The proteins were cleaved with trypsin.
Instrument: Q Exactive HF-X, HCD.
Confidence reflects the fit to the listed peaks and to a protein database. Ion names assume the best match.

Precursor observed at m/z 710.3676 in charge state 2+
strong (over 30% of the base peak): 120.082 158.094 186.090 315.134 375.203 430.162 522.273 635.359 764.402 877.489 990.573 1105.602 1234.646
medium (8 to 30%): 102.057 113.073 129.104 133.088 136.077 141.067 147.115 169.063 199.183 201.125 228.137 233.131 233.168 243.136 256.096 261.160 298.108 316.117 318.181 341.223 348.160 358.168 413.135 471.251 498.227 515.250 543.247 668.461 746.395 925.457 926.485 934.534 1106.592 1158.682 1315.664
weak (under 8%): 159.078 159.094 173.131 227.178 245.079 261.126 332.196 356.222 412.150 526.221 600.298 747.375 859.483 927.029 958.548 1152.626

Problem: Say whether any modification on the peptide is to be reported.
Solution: The answer is no.

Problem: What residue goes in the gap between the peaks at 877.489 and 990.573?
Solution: Subtraction gives 113.084, which matches the residue mass of leucine or isoleucine (L/I) (113.084).

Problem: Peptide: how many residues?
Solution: It has 13 residues.

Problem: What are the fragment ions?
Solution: [(147.12, "y1"), (261.16, "y2"), (318.18, "y3"), (375.20, "y4"), (522.27, "y5"), (635.36, "y6"), (764.40, "y7"), (877.49, "y8"), (990.57, "y9"), (1105.60, "y10"), (1234.65, "y11"), (186.09, "b2"), (315.13, "b3"), (430.16, "b4"), (543.25, "b5"), (129.10, "y1-H2O"), (746.40, "y7-H2O"), (747.38, "y7-NH3"), (859.48, "y8-H2O"), (169.06, "b2-NH3"), (298.11, "b3-NH3"), (412.15, "b4-H2O"), (413.14, "b4-NH3"), (526.22, "b5-NH3"), (158.09, "a2"), (515.25, "a5"), (199.18, "internal II-CO"), (227.18, "internal II"), (243.14, "internal IE"), (245.08, "internal ED"), (316.12, "internal AED"), (356.22, "internal IIE"), (358.17, "internal EDI"), (471.25, "internal EDII"), (102.06, "immonium E"), (120.08, "immonium F")]

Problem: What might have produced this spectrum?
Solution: NAEDIIEIFGGNK (confidence 99%)

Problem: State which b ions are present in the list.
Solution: b2, b3, b4 and b5.

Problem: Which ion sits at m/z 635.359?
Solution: Peak m/z 635.359 -> y6: the last 6 residues (IFGGNK), charge 1+.

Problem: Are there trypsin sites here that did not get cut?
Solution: No missed cleavages.